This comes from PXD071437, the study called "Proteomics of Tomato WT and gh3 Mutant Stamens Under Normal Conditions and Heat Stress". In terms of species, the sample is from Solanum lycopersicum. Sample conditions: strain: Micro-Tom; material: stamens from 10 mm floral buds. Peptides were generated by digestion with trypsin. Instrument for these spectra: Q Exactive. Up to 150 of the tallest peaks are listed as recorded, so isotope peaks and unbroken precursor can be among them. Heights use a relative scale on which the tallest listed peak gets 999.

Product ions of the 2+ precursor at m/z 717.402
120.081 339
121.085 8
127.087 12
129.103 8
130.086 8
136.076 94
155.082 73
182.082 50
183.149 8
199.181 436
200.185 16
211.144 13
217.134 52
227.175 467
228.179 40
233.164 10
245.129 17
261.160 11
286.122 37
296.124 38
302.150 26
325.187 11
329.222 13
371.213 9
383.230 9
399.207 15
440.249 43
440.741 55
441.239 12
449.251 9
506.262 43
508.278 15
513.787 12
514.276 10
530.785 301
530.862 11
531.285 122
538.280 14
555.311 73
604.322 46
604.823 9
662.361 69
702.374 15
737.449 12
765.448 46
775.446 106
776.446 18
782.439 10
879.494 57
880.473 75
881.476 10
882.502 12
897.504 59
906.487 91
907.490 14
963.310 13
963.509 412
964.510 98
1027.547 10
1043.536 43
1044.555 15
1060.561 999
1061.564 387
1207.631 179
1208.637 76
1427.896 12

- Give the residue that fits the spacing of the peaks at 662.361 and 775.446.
  Here the gap is 113.085, a match for leucine or isoleucine (L/I) with its residue mass of 113.084.

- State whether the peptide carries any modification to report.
  No reportable modification.

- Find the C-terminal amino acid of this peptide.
  Y = tyrosine.

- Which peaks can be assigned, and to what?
  182.082 y1 | 296.124 y2 | 506.262 y4 | 662.361 y5 | 775.446 y6 | 906.487 y7 | 963.509 y8 | 1060.561 y9 | 530.785 y9^2 | 1207.631 y10 | 604.322 y10^2 | 227.175 b2 | 1043.536 y9-17 | 199.181 a2 | 127.087 PG-28 internal | 155.082 PG internal | 183.149 PL-28 internal | 211.144 PL internal | 217.134 FP-28 internal | 233.164 LF-28 internal | 245.129 FP internal | 261.160 LF internal | 286.122 PGM internal | 302.150 FPG internal | 325.187 PLN internal | 399.207 PGMI internal | 555.311 PGMIR internal | 120.081 imm. F | 136.076 imm. Y | 121.085 imm. F isotope | 200.185 a2 isotope | 228.179 b2 isotope | 531.285 y9^2 isotope | 604.823 y10^2 isotope | 776.446 y6 isotope | 907.490 y7 isotope | 964.510 y8 isotope | 1061.564 y9 isotope | 1208.637 y10 isotope

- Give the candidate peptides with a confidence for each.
  LLFPGMIRPLNY
Confidence: almost certain, 99%